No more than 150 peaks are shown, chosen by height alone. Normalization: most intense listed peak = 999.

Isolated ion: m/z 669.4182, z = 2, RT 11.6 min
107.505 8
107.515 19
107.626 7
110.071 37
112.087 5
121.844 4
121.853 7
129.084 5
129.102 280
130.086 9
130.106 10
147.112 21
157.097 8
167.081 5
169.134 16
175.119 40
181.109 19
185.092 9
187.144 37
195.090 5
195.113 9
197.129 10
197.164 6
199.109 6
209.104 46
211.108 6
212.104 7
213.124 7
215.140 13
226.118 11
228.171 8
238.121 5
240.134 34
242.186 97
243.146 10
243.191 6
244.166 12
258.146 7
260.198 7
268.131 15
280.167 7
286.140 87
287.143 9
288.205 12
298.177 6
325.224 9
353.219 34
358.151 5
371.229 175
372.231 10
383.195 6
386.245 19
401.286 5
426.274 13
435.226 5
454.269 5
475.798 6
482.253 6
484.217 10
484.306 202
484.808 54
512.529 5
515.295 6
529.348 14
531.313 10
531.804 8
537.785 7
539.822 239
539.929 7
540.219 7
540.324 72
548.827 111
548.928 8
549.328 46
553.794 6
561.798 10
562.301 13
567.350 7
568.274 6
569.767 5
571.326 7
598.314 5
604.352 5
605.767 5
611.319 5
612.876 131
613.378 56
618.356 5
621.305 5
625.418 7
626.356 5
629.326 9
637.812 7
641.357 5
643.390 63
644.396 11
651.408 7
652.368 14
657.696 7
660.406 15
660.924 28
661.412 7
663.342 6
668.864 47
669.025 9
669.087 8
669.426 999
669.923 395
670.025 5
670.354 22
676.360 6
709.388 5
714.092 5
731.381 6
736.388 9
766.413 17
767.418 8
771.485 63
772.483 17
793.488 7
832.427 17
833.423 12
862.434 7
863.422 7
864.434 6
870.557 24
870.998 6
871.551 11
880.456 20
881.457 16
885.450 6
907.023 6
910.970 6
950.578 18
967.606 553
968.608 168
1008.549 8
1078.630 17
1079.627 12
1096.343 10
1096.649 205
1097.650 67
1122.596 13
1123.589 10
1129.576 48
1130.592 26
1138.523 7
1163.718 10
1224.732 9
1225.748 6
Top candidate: IKEPVKNQIIR
Certainty: almost certain
PTMs: none | Elemental formula: C60H108N18O16 | Precursor error: +2.1 ppm | Matched intensity: 48% | Bond coverage: 10 of 10 | Taxon: Akkermansia muciniphila | Order not fixed by the main ion series: none
Peaks accounted for: 175.119 -> y1, 288.205 -> y2, 401.286 -> y3, 529.348 -> y4, 643.390 -> y5, 771.485 -> y6, 386.245 -> y6(2+), 870.557 -> y7, 967.606 -> y8, 484.306 -> y8(2+), 1096.649 -> y9, 548.827 -> y9(2+), 612.876 -> y10(2+), 242.186 -> b2, 371.229 -> b3, 567.350 -> b5, 1163.718 -> b10, 950.578 -> y8-17, 475.798 -> y8-17(2+), 1078.630 -> y9-18, 539.822 -> y9-18(2+), 353.219 -> b3-18, 169.134 -> internal-PV-28, 197.129 -> internal-PV, 228.171 -> internal-VK, 240.134 -> internal-KE-18, 243.146 -> internal-KN, 258.146 -> internal-KE, 325.224 -> internal-PVK, 454.269 -> internal-KEPV, 112.087 -> Imm-R-17, 243.191 -> b2 13C, 372.231 -> b3 13C, 484.808 -> y8(2+) 13C, 540.324 -> y9-18(2+) 13C, 549.328 -> y9(2+) 13C, 613.378 -> y10(2+) 13C, 644.396 -> y5 13C, 772.483 -> y6 13C, 968.608 -> y8 13C, 1079.627 -> y9-18 13C, 1097.650 -> y9 13C
Apparently also in the isolation window: TINKNGAYNTLK (2+), giving 147.112 -> y1, 215.140 -> b2, 260.198 -> y2, 709.388 -> y6, 766.413 -> y7, 880.456 -> y8, 1008.549 -> y9, 1122.596 -> y10

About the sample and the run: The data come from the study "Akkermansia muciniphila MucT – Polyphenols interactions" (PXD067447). The origin of the sample is Akkermansia muciniphila ATCC BAA-835. Sample details: strain: MucT (ATCC BAA-835); material: cells; medium: basal medium; treatment: vehicle control; time: 21 h. The protein sample was treated with trypsin for digestion. Recorded with HCD fragmentation (instrument: Orbitrap Exploris 480).